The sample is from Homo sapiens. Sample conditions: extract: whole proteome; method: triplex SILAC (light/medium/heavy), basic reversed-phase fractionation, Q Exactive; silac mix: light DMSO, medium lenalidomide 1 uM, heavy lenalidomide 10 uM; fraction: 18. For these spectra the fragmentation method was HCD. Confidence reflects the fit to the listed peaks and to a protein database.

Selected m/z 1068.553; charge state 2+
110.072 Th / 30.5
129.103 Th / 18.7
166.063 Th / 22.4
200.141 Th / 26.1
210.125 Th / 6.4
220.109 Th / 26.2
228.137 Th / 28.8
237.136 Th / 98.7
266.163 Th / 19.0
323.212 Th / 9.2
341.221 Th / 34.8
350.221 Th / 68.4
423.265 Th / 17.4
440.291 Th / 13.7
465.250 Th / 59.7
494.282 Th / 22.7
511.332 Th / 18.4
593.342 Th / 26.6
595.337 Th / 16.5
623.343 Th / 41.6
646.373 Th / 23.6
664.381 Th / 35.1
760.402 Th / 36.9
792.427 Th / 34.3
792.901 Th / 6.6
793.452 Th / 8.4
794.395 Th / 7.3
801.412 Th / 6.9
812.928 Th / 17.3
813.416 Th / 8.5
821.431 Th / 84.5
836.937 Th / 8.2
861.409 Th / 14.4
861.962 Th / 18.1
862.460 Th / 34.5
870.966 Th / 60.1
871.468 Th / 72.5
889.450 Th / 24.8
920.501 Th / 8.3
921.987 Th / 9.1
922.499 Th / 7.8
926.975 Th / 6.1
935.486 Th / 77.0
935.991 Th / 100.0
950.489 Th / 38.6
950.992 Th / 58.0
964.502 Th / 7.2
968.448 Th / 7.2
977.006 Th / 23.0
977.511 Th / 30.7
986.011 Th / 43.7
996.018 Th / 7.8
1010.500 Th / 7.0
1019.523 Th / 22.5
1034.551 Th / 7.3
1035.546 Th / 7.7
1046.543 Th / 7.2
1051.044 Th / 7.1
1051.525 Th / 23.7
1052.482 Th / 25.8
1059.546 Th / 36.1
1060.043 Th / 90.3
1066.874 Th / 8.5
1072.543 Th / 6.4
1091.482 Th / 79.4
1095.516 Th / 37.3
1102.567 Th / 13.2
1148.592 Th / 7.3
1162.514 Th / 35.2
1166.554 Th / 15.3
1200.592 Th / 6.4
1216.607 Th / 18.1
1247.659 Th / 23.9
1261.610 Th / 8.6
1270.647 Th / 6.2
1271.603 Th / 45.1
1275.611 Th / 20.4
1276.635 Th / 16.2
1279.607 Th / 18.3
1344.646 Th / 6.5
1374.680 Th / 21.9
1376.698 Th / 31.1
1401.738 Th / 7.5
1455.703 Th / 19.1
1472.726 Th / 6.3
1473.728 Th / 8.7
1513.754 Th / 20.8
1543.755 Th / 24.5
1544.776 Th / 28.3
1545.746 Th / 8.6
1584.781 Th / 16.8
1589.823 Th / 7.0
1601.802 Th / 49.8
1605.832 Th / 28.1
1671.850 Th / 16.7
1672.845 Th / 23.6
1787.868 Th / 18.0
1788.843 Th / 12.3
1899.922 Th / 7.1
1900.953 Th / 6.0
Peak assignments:
623.343: y5
760.402: y6
889.450: y7
1102.567: y9
1216.607: y10
1344.646: y11
1472.726: y12
1543.755: y13
1671.850: y14
950.489: y16^2
237.136: b2
350.221: b3
465.250: b4
593.342: b5
664.381: b6
920.501: b8
1034.551: b9
1148.592: b10
1247.659: b11
1376.698: b12
1513.754: b13
821.431: b14^2
870.966: b15^2
935.486: b16^2
986.011: b17^2
1455.703: y12-17
1010.500: y17-17^2
646.373: b6-18
812.928: b14-17^2
861.962: b15-18^2
862.460: b15-17^2
926.975: b16-17^2
977.006: b17-18^2
977.511: b17-17^2
1059.546: precursor-18^2
1060.043: precursor-17^2
200.141: internal KA
266.163: internal HK
110.072: immonium H
871.468: b15^2 isotope
935.991: b16^2 isotope
950.992: y16^2 isotope
1035.546: b9 isotope
1473.728: y12 isotope
1672.845: y14 isotope
Peptide: VHLDKAQQNNVEHKVETF, 99%
Elemental formula: C93H146N28O30; Monoisotopic mass: 2135.0760 Da; Explained intensity: 61%; Bond coverage: 16 of 17